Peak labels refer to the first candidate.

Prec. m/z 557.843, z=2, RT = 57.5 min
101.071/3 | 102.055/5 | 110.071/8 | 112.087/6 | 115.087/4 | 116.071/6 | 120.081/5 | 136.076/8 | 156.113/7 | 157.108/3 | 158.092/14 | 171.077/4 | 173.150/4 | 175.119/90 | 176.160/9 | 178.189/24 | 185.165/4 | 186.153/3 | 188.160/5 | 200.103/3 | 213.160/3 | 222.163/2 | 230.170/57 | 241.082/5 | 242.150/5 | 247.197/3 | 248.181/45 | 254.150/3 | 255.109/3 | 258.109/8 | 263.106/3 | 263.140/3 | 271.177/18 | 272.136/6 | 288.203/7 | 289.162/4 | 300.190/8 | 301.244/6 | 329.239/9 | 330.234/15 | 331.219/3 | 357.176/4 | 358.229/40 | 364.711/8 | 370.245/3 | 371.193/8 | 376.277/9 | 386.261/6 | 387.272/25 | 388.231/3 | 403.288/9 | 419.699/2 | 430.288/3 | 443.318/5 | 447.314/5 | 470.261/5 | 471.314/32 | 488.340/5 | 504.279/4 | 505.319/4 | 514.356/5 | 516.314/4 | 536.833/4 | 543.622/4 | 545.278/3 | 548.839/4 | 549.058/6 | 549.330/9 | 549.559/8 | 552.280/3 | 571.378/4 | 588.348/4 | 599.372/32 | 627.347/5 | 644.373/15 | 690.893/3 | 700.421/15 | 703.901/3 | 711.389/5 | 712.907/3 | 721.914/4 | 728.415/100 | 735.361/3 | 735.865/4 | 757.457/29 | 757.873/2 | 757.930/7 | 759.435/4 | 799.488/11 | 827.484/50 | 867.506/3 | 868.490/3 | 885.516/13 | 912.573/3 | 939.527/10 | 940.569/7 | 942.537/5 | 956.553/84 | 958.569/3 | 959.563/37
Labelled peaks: 101.071 [imm(Q)], 102.055 [imm(E)], 112.087 [imm(R-NH3)], 157.108 [y(1)-H2O], 158.092 [y(1)-NH3], 175.119 [y(1)], 185.165 [VI-CO internal], 213.160 [VI internal], 230.170 [intact tag], 242.150 [IQ internal], 258.109 [QE internal], 271.177 [y(2)-NH3], 288.203 [y(2)], 330.234 [a(1)], 357.176 [QEV internal], 358.229 [b(1)], 370.245 [y(3)-NH3], 371.193 [IQE internal], 387.272 [y(3)], 443.318 [a(2)], 470.261 [IQEV internal], 471.314 [b(2)], 516.314 [y(4)], 548.839 [p-H2O(2+)], 549.330 [p-NH3(2+)], 571.378 [a(3)], 599.372 [b(3)], 627.347 [y(5)-NH3], 644.373 [y(5)], 700.421 [a(4)], 711.389 [b(4)-NH3], 728.415 [b(4)], 757.457 [y(6)], 799.488 [a(5)], 827.484 [b(5)], 912.573 [a(6)], 940.569 [b(6)]
Sequences that fit:
#1 [TMT6plex]-QIQEVIR [very high, 99%]
PTMs: a TMT 6/10/11-plex tag on the N-terminus; Elemental formula: C46[13C]4H88N13[15N]O14; Calculated monoisotopic mass: 1113.6709 Da; Cleavages seen: 6 of 6; Protein: Rho GTPase-activating protein 45 (ARHGAP45, Q92619); Order taken from the database: none

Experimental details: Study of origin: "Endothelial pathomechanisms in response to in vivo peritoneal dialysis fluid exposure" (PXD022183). The sample material stems from Homo sapiens. The peptides result from digestion with trypsin. Spectra were recorded on Q Exactive using HCD fragmentation.